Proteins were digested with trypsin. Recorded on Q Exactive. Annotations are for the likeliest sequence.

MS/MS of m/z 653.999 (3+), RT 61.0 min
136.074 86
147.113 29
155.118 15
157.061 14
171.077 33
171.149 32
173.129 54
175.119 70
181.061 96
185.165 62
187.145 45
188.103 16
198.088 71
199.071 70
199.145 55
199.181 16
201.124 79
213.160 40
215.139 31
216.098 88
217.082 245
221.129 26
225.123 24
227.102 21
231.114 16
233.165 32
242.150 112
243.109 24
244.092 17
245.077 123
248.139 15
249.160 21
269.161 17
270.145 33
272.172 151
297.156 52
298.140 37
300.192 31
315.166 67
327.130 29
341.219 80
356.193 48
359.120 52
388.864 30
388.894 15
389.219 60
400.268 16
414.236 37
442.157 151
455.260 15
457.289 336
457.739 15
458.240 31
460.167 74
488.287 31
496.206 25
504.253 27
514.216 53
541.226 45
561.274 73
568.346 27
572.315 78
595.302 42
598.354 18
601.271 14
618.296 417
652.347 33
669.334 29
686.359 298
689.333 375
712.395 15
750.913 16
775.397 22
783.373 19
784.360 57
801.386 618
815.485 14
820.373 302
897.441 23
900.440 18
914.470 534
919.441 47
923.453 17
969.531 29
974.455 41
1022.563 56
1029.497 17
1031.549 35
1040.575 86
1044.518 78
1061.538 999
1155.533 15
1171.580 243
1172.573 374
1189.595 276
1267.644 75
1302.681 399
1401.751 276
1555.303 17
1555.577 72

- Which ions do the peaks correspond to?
  171.149,int. VV-28
173.129,int. TV-28
175.119,y1
185.165,int. VL-28
188.103,int. NT-28
198.088,int. NT-18
199.145,int. VV
201.124,int. TV
213.160,int. VL
216.098,int. NT
217.082,a2
242.150,int. LQ
244.092,int. EN
245.077,b2
272.172,y2
297.156,int. NTV-18
300.192,int. TVV
315.166,int. NTV
341.219,int. VLQ
359.120,b3
389.219,int. LQF
400.268,y3
414.236,int. NTVV
442.157,b4-18
457.289,y4
457.739,y8^2
460.167,b4
488.287,int. VLQF
541.226,b5-18
572.315,y5
595.302,y10^2
669.334,y6-17
686.359,y6
750.913,y13^2
783.373,y7-18
784.360,y7-17
801.386,y7
897.441,y8-17
914.470,y8
1029.497,b9-17
1044.518,y9-17
1061.538,y9
1171.580,y10-18
1172.573,y10-17
1189.595,y10
1302.681,y11
1401.751,y12

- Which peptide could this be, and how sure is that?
  DENTVVLQFIDNN(deam)GKPR, 0.99

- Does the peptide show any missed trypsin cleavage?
  None.

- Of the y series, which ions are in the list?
  y1, y2, y3, y4, y5, y6, y7, y8, y9, y10, y11, y12 and y13.

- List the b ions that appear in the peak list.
  b2, b3 and b4.